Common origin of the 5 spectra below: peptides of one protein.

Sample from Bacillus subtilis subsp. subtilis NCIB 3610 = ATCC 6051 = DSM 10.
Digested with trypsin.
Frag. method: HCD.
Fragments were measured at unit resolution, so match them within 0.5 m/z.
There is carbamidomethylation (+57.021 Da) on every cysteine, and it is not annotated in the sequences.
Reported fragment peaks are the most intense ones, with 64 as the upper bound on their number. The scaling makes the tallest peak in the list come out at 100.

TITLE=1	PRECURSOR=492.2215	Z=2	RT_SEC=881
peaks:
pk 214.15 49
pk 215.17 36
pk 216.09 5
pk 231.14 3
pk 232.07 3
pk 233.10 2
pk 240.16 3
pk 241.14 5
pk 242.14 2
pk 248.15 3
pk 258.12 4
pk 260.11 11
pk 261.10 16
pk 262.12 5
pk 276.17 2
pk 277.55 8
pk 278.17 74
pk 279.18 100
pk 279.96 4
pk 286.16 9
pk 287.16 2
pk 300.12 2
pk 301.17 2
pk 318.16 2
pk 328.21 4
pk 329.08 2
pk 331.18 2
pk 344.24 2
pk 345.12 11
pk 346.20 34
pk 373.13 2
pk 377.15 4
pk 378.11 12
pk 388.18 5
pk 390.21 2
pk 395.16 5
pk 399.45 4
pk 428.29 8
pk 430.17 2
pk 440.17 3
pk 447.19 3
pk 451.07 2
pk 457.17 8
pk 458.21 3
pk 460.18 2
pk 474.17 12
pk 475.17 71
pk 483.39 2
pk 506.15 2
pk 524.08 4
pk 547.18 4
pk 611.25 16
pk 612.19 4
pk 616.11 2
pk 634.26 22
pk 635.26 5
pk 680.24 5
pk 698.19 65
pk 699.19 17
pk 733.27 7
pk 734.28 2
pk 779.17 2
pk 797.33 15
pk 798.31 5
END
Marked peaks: y2 +TK 248.15 | y3 +M[Oxidation] 395.16 | y4 +E 524.08 | y5 +S 611.25 | y6 +S 698.19 | y7 +V 797.33 | b3 +DAV 286.16 | b4 +S 373.13 | b5 +S 460.18 | y2-NH3 231.14 | y3-H2O 377.15 | y3-NH3 378.11 | y6-H2O 680.24 | a3 258.12 | a4 345.12 | y5 isotope 612.19 | y6 isotope 699.19 | y7 isotope 798.31
Potential peptides: {"DAVSSEM[Oxidation]TK": "99%"}

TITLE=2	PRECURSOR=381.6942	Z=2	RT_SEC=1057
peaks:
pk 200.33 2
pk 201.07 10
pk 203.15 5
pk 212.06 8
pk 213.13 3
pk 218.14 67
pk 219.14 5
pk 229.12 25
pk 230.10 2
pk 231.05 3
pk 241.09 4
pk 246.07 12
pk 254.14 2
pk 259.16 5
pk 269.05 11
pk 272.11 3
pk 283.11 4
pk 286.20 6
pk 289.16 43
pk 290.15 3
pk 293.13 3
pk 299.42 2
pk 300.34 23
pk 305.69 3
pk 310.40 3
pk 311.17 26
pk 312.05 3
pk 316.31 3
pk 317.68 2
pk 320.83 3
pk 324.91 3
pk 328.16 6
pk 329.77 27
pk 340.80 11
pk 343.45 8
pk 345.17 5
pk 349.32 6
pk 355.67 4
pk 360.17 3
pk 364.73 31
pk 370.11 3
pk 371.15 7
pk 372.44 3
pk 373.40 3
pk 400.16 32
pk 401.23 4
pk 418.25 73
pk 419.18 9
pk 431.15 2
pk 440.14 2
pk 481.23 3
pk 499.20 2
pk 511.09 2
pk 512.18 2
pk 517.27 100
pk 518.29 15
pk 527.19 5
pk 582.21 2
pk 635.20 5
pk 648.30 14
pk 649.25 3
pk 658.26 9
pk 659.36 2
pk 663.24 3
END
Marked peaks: y2 +AK 218.14 | y3 +A 289.16 | y4 +E 418.25 | y5 +V 517.27 | y6 +M 648.30 | b2 +NM 246.07 | b3 +V 345.17 | y2-NH3 201.07 | y3-NH3 272.11 | b2-NH3 229.12 | b3-NH3 328.16 | b5-H2O 527.19 | y4 isotope 419.18 | y5 isotope 518.29 | y6 isotope 649.25
Potential peptides: {"NMVEAAK": "99%"}

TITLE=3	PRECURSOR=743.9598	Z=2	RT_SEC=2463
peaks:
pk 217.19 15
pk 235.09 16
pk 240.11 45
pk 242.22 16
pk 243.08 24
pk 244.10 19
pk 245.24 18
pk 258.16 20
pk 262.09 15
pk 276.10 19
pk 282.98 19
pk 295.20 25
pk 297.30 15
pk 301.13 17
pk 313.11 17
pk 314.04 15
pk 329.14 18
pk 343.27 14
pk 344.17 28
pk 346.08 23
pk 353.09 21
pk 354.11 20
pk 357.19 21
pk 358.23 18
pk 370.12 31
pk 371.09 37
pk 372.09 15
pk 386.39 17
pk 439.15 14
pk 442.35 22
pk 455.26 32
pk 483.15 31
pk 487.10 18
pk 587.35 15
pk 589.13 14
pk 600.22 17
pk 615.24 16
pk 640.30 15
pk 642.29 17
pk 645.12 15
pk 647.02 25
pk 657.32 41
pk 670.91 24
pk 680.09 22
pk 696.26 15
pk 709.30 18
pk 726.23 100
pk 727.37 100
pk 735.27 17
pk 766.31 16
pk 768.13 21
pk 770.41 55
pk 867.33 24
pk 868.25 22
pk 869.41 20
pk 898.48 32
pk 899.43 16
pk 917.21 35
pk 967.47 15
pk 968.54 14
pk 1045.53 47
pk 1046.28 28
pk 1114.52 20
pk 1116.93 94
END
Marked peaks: y4 487.10 | y5 +L 600.22 | y6 +G 657.32 | y6++ 329.14 | y7 +I 770.41 | y8 +Q 898.48 | y9 +F 1045.53 | b2 +KE 258.16 | b3 +I 371.09 | b5 +AF 589.13 | y6-NH3 640.30 | b2-H2O 240.11 | b3-H2O 353.09 | b12++ or y12-H2O++ 670.91 | y8 isotope 899.43
Potential peptides: {"KEIAFQIGLALRK": "99%"}

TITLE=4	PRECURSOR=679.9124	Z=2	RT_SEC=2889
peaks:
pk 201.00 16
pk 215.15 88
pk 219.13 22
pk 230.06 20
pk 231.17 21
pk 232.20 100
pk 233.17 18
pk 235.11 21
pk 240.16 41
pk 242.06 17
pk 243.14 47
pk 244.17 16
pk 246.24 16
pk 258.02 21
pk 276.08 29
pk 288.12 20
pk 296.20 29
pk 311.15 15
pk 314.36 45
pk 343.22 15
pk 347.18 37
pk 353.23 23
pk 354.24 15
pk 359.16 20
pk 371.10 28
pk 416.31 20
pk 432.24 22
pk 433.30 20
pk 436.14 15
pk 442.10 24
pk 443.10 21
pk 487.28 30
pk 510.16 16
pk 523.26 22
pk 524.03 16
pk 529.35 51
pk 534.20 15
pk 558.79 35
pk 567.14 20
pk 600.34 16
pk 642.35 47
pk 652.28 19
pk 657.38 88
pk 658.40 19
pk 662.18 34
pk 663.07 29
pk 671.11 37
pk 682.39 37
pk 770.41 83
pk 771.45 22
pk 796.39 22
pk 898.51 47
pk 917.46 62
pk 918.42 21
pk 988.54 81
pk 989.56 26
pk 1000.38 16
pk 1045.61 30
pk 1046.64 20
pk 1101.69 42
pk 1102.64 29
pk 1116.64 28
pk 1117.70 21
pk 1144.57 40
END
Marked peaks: y2 +LR 288.12 | y3 +A 359.16 | y5 +GL 529.35 | y6 +I 642.35 | y7 +Q 770.41 | y8 +F 917.46 | y9 +A 988.54 | y10 +I 1101.69 | b2 +KE 258.02 | b3 +I 371.10 | b4 +A 442.10 | b9 1000.38 | b2-H2O 240.16 | b3-H2O 353.23 | a2 230.06 | a3 343.22 | parent-H2O++ 671.11 | y7 isotope 771.45 | y8 isotope 918.42 | y9 isotope 989.56 | y10 isotope 1102.64
Potential peptides: {"KEIAFQIGLALR": "95%", "EIAFQIGLALRK": "5%"}
Different peptides fit this precursor.

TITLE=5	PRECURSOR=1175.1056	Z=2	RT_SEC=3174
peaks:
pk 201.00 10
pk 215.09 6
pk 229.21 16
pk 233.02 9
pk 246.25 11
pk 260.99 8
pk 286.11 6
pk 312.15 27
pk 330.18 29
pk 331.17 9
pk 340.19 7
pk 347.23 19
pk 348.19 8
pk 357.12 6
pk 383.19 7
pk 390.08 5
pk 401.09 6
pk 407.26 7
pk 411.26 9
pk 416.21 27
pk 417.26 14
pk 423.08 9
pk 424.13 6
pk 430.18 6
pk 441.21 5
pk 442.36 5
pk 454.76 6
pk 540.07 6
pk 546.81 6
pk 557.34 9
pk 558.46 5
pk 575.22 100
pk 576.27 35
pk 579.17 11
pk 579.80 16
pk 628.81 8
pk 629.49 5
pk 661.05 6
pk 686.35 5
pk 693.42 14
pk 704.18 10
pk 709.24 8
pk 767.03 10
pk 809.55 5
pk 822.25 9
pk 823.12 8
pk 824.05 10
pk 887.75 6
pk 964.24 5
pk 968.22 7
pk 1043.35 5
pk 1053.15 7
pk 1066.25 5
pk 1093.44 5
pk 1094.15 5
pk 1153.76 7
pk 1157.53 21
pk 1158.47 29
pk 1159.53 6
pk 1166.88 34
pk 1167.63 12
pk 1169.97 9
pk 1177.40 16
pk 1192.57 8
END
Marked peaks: y2 +VK 246.25 | y3 +T 347.23 | y5 +PM 575.22 | y6 +E 704.18 | y9 +EFI 1093.44 | y10 +V 1192.57 | b3 +CVR 416.21 | b6 +PPV 709.24 | b7 +I 822.25 | b10 +YGD 1157.53 | b11++ +V 628.81 | b12++ +E 693.42 | b13++ +F 767.03 | y2-NH3 229.21 | y3-NH3 330.18 | y5-H2O 557.34 | y6-H2O 686.35 | parent-NH3++ 1166.88 | y5 isotope 576.27
Potential peptides: {"CVRPPVIYGDVEFIEPMTVK": "99%"}

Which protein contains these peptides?
5-methyltetrahydropteroyltriglutamate--homocysteine methyltransferase (metE, P80877).

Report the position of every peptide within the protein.
DAVSSEMTK (104-112), CVRPPVIYGDVEFIEPMTVK (520-539), KEIAFQIGLALR (575-586), KEIAFQIGLALRK (575-587), NMVEAAK (746-752).

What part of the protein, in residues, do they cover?
6%, that is 49 of 762 residues.